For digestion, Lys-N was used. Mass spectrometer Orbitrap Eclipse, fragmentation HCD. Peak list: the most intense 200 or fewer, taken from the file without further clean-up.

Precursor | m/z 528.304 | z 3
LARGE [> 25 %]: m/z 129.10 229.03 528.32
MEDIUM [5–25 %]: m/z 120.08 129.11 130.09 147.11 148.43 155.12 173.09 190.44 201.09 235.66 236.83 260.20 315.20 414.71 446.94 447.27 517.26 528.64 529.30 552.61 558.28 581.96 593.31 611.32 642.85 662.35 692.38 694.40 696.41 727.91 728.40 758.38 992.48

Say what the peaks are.
129.10: y1-H2O, 130.09: y1-NH3, 147.11: y1, 260.20: y2, 593.31: y10^2, 642.85: y11^2, 662.35: b12^2, 692.38: y12^2, 727.91: y13^2, 758.38: y6

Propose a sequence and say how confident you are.
KAVVGEKIM(+15.99)HDVIK, probability 0.99

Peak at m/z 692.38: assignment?
That peak, m/z 692.38, is y12^2: the last 12 residues (VVGEKIMHDVIK), charge 2+.